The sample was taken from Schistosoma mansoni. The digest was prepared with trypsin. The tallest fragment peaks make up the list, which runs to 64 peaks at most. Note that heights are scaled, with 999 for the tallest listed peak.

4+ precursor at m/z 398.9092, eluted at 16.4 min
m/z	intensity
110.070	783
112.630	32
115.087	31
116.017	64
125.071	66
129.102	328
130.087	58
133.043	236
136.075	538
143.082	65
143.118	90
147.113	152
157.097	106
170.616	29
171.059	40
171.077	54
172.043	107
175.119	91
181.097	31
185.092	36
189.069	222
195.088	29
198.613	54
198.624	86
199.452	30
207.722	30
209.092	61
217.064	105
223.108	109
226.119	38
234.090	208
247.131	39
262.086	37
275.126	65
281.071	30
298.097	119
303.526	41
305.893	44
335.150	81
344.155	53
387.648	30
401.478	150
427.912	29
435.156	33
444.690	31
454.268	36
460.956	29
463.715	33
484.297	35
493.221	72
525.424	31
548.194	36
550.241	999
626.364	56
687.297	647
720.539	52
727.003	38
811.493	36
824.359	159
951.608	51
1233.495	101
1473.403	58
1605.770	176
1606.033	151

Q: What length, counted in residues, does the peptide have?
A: 13 amino acid residues.

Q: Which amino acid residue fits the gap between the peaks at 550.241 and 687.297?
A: Observed 137.056, residue mass 137.059, matched to histidine (H).

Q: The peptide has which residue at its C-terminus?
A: R, that is, arginine.

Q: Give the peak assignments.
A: 175.119: y1; 335.150: y2; 493.221: y4; 550.241: y5; 687.297: y6; 344.155: y6++; 824.359: y7; 262.086: b2; 133.043: a1; 234.090: a2; 157.097: int. PS-CO; 185.092: int. PS; 195.088: int. HG; 247.131: int. HH-CO; 275.126: int. HH; 298.097: int. C(cam)H; 435.156: int. C(cam)HH; 548.194: int. SYC(cam)H; 110.070: immonium H; 136.075: immonium Y

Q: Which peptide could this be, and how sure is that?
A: C(cam)TPSYC(cam)HHGGTC(cam)R
Chance of being right: 0.99

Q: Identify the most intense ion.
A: The peak at m/z 550.241 is y5: the last 5 residues (GGTCR), charge 1+.